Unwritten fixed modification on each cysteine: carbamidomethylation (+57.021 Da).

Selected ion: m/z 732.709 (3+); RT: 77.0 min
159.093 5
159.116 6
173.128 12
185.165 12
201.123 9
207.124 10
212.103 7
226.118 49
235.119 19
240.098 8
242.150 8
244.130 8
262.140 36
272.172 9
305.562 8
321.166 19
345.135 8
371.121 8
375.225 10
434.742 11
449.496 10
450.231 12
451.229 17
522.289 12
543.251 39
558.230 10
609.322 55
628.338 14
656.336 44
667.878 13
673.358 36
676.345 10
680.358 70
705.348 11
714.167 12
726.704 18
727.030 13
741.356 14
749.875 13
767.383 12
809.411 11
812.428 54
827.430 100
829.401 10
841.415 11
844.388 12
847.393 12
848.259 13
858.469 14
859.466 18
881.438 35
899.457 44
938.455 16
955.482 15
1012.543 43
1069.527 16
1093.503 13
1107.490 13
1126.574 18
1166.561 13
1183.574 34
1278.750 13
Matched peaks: 244.130 y2-H2O+, 262.140 y2+, 375.225 y3+, 522.289 y4+, 609.322 y5+, 680.358 y6+, 726.704 precursor-H2O+++, 727.030 precursor-NH3+++, 749.875 b12-H2O++, 809.411 y7-H2O+, 827.430 y7+, 829.401 b14-NH3++, 938.455 y8-NH3+, 955.482 y8+, 1069.527 y9+, 1166.561 y10-NH3+, 1183.574 y10+
Assignment: (ac)-ETQEIRTLNNQFASFIDK (high)
Mods: acetylation on the N-terminus
Chemical formula: C96H150N26O33
Calculated monoisotopic mass: 2195.0859 Da
Explained intensity: 37%
Backbone bonds with an ion: 9 of 17
Protein: Keratin, type II cytoskeletal 78 (KRT78, Q8N1N4)
Location: 111-128
Measured neutral mass: 2195.105 Da
Stretches of unproven order: E1-L8, D17-K18

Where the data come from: The biological material was derived from Homo sapiens. Fragmentation technique: HCD.